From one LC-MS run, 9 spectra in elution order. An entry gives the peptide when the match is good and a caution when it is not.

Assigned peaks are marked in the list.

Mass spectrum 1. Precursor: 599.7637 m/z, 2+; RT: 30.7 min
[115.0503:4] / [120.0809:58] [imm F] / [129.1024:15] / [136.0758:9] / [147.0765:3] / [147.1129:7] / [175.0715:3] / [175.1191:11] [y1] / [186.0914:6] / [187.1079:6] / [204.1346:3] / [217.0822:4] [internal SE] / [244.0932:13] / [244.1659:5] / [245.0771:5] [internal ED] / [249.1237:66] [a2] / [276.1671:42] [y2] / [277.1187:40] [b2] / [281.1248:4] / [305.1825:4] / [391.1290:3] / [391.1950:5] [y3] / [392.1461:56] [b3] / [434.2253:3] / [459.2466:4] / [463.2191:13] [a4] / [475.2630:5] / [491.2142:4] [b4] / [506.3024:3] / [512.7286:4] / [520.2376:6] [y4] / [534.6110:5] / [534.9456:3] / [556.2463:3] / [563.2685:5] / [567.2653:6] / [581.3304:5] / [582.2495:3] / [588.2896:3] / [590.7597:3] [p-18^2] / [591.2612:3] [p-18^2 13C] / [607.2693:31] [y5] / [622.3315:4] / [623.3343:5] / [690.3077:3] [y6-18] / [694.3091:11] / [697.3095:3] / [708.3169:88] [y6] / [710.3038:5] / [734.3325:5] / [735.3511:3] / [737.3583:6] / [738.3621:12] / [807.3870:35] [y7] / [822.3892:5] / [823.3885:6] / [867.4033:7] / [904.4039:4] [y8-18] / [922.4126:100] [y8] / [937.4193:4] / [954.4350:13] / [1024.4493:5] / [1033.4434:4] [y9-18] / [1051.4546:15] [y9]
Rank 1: FEDVTSEDTR (0.99)
Molecular formula: C49H75N13O22
Precursor neutral mass: 1197.513 Da
Residues whose order the peaks leave open: none
Another precursor seems to contribute: GDAM[Oxidation]IMEETGK, charge 2, m/z 599.26; its peaks: 147.1129 y1, 204.1346 y2, 244.0932 b3, 305.1825 y3, 391.1290 b4, 434.2253 y4, 563.2685 y5, 694.3091 y6, 954.4350 y8

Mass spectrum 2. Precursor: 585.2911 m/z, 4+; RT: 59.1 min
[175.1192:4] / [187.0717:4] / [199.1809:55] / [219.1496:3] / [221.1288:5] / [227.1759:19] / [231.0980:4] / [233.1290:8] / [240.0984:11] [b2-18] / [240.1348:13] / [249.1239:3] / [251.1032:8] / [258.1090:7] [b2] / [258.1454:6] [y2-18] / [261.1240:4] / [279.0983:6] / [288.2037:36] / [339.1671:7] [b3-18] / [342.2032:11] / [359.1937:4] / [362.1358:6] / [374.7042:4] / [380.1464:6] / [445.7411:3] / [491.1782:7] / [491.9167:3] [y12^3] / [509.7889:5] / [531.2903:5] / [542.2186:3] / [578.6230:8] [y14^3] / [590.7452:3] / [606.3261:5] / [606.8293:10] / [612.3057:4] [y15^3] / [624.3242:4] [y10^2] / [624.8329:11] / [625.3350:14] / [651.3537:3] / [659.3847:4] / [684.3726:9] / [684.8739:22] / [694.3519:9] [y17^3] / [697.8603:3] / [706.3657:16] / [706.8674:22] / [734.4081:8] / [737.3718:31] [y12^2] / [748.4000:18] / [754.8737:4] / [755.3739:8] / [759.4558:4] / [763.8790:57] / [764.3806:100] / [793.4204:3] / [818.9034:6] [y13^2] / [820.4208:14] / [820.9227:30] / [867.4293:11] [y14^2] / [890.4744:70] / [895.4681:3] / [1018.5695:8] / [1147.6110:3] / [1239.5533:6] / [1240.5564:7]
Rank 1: EQVFTPYPEHQEVDHLIEK (0.90)
Molecular formula: C106H156N26O34
Precursor neutral mass: 2337.135 Da
Residues whose order the peaks leave open: E1-Q2, V3-F4, P8-E9, H10-K19
Another precursor seems to contribute: LLDYTEKPVYQDLR, charge 3, m/z 584.98; its peaks: 175.1192 y1, 227.1759 b2, 288.2037 y2, 342.2032 b3, 531.2903 y4, 793.4204 y6, 890.4744 y7, 1018.5695 y8, 1147.6110 y9

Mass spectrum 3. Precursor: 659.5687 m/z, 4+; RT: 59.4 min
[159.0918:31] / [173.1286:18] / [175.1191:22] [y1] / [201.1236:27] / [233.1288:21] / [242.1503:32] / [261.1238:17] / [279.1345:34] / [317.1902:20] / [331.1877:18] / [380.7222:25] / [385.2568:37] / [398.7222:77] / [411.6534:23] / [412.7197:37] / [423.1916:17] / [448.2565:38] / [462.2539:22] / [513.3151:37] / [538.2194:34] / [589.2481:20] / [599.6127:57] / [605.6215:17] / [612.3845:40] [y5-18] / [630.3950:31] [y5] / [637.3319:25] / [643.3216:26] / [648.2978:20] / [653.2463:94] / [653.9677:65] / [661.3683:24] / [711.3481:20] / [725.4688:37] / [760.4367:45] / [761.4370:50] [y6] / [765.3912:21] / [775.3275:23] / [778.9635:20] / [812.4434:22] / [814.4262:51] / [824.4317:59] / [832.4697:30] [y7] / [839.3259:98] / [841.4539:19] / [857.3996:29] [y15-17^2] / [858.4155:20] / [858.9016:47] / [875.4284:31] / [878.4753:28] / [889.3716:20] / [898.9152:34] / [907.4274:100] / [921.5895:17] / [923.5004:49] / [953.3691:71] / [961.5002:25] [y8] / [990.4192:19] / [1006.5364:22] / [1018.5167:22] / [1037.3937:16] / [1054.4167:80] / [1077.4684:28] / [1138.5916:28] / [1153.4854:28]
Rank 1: EKDGPHIQDPNQADEEAMTQIIR (0.60)
Precursor neutral mass: 2634.246 Da
Another precursor seems to contribute: YPIEHGIITNWDDM[Oxidation]EK, charge 3, m/z 659.64; its peaks: 261.1238 b2, 423.1916 y3, 538.2194 y4, 653.2463 y5, 839.3259 y6, 923.5004 b8, 953.3691 y7, 1054.4167 y8, 1138.5916 b10

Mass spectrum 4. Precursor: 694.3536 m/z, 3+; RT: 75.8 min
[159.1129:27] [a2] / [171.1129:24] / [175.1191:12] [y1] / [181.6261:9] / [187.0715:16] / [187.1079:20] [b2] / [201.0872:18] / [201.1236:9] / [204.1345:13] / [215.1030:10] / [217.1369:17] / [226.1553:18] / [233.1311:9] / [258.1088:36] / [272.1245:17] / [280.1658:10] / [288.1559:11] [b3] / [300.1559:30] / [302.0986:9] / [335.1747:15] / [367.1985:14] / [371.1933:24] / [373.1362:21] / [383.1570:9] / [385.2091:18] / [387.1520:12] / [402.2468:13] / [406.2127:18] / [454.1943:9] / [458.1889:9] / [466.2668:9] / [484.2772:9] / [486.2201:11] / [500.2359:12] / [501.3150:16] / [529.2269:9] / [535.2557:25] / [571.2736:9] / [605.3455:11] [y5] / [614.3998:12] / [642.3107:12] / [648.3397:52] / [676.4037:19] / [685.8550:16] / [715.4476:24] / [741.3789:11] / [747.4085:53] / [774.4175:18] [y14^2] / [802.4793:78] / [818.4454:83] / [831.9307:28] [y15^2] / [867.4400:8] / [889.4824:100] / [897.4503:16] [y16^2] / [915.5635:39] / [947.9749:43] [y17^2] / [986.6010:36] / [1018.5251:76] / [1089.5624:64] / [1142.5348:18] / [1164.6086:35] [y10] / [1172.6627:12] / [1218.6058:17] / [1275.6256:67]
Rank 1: SVTMDSAPKPFTDVSIVMR (0.90)
Molecular formula: C90H149N23O29S2
Precursor neutral mass: 2080.039 Da
Residues whose order the peaks leave open: S1-V2, S6-K9, P10-V14, S15-M18
Another precursor seems to contribute: IGEAEAAVIEAMGK, charge 2, m/z 694.86; its peaks: 171.1129 b2, 204.1345 y2, 300.1559 b3, 335.1747 y3, 371.1933 b4, 406.2127 y4, 500.2359 b5, 535.2557 y5, 571.2736 b6, 642.3107 b7, 648.3397 y6, 741.3789 b8, 747.4085 y7, 818.4454 y8, 889.4824 y9, 1018.5251 y10, 1089.5624 y11, 1218.6058 y12, 1275.6256 y13

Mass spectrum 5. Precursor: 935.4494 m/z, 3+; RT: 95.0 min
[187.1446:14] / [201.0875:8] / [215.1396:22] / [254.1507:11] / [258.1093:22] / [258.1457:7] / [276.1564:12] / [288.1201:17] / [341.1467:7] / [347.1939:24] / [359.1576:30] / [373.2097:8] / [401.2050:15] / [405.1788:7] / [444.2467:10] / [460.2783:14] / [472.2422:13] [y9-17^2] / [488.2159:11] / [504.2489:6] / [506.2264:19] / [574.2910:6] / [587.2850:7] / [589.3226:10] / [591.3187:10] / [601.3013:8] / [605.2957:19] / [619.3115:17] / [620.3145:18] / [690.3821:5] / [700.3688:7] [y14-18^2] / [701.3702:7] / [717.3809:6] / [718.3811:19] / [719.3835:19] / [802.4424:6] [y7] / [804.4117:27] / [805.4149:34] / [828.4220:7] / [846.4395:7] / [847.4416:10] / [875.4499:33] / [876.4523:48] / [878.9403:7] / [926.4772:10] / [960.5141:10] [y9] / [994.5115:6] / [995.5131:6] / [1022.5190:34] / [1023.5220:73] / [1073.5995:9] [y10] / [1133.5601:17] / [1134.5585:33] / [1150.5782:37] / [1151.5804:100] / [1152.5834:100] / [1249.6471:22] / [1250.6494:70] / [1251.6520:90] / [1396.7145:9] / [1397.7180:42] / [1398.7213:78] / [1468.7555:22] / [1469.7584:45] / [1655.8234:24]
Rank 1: QLAEEEPMDTDQGSTVLSAIQSEVAR (0.60)
Precursor neutral mass: 2803.326 Da
Another precursor seems to contribute: ITGEAFVQFASQELAEK, charge 2, m/z 934.48; its peaks: 215.1396 b2, 276.1564 y2, 347.1939 y3, 401.2050 b4, 460.2783 y4, 589.3226 y5, 619.3115 b6, 717.3809 y6, 718.3811 b7, 804.4117 y7, 846.4395 b8, 875.4499 y8, 1022.5190 y9, 1150.5782 y10, 1151.5804 b11, 1249.6471 y11, 1396.7145 y12

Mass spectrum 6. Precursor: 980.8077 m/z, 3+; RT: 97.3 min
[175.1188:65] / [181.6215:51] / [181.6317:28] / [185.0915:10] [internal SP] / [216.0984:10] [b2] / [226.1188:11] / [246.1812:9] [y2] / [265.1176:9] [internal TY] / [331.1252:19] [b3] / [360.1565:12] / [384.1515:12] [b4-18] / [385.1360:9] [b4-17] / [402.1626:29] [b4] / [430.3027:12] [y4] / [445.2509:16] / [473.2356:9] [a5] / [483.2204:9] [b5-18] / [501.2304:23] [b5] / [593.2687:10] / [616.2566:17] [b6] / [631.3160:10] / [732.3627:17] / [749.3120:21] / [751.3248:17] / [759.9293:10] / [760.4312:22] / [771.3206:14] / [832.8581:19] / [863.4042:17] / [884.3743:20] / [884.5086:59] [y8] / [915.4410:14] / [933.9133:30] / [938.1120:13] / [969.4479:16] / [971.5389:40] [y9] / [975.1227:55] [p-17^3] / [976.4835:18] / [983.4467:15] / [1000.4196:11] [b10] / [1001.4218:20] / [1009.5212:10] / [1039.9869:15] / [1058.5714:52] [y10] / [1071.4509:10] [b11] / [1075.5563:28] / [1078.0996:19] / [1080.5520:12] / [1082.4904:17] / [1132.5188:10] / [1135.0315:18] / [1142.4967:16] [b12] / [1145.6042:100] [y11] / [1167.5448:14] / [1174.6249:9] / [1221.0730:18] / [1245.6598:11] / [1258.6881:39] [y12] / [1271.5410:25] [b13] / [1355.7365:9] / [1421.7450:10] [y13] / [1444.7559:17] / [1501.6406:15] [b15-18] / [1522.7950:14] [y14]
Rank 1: TNDAVDGPTEAAEFTYISSSPDEIALVK (0.99)
Molecular formula: C128H198N30O49
Precursor neutral mass: 2939.401 Da
Residues whose order the peaks leave open: T1-N2, G7-E10, P21-I24, A25-L26, V27-K28

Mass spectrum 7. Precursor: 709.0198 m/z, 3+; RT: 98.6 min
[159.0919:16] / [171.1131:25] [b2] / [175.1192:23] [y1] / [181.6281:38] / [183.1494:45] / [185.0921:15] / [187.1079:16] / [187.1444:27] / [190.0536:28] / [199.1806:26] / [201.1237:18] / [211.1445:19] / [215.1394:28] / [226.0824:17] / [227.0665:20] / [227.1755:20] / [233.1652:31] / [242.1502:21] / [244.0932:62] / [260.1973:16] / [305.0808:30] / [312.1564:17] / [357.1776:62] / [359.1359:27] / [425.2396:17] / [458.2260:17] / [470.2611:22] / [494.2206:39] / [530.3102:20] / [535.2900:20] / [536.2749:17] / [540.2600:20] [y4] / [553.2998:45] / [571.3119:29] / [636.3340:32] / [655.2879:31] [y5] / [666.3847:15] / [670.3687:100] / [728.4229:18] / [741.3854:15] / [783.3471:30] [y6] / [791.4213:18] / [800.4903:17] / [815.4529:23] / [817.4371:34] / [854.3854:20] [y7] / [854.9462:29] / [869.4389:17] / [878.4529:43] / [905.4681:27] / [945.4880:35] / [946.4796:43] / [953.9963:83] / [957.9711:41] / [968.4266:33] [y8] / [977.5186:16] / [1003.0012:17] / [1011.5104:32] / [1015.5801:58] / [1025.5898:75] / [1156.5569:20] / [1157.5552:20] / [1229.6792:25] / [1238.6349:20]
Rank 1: AVFDQIIELQNAQDAMYR (0.90)
Molecular formula: C93H145N25O30S
Precursor neutral mass: 2124.038 Da
Residues whose order the peaks leave open: A1-V2, F3-Q10, A15-Y17
Another precursor seems to contribute: WGDIEFPPPFGR, charge 2, m/z 709.35; its peaks: 359.1359 b3, 670.3687 y6, 817.4371 y7, 946.4796 y8

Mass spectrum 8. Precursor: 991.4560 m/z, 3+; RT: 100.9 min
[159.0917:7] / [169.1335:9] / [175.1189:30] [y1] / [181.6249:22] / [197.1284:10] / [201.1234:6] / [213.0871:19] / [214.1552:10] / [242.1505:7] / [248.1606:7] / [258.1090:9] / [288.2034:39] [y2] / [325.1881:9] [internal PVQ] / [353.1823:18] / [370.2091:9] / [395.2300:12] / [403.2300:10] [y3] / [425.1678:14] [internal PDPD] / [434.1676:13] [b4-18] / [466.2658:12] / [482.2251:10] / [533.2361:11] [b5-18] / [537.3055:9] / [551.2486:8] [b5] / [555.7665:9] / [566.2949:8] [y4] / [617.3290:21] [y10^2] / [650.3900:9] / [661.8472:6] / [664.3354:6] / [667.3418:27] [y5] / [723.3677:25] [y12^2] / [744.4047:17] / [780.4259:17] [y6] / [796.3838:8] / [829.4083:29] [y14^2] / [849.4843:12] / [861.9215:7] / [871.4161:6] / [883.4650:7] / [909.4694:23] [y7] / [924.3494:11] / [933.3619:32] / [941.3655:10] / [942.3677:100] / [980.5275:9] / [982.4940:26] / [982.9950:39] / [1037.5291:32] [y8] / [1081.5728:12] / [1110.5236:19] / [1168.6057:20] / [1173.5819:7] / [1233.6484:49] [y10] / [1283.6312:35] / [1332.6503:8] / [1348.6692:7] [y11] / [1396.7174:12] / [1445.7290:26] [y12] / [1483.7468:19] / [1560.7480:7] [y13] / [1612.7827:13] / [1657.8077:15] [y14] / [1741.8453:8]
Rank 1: SYNSVFTASNDEPDPDPVQELTYDLR (0.99)
Molecular formula: C129H190N32O49
Precursor neutral mass: 2971.346 Da
Residues whose order the peaks leave open: S1-V5, F6-E12, P17-V18

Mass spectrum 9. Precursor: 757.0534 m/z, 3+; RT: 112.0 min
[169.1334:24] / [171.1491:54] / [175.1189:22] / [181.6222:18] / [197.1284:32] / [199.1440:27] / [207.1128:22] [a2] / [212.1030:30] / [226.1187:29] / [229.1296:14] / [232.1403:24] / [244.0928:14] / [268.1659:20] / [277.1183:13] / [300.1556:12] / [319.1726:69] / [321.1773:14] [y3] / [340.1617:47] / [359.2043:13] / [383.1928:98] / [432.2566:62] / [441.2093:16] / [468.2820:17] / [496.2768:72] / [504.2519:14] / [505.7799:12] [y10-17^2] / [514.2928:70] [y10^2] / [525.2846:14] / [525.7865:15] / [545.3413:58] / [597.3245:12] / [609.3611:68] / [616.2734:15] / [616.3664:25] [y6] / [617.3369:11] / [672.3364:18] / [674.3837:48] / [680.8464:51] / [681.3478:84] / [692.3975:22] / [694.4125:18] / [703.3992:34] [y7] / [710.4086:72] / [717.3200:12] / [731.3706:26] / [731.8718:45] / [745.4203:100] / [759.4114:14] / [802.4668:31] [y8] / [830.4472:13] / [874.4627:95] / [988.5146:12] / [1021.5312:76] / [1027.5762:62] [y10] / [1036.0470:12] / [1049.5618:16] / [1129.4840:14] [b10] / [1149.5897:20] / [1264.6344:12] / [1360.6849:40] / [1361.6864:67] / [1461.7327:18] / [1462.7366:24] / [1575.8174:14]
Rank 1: SFFGFEGLEDLPQVSPVVSSK (0.90)
Molecular formula: C105H157N23O33
Precursor neutral mass: 2268.138 Da
Residues whose order the peaks leave open: S1-D10, P12-Q13, P16-V18, S19-K21
Another precursor seems to contribute: VVPVADIITPNQFEAELLSGR, charge 3, m/z 756.75; its peaks: 175.1189 y1, 199.1440 b2, 232.1403 y2, 319.1726 y3, 432.2566 y4, 545.3413 y5, 674.3837 y6, 694.4125 b7, 745.4203 y7, 874.4627 y8, 1021.5312 y9, 1149.5897 y10, 1360.6849 y12, 1461.7327 y13

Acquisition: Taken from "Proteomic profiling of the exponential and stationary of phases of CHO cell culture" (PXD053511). The sample originates from Cricetulus griseus. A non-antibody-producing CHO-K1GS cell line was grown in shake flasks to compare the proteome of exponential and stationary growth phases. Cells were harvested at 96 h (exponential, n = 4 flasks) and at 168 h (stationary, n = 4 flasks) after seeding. The sample: strain: CHO-K1GS (non-antibody producing); material: cell pellet; medium: CD FortiCHO with 4 mM L-glutamine; treatment: cycloheximide before harvest; dose: 100 µg/ml for 5 min; time: 96 h (exponential phase). Enzyme: trypsin. Data were collected with HCD fragmentation on Orbitrap Eclipse.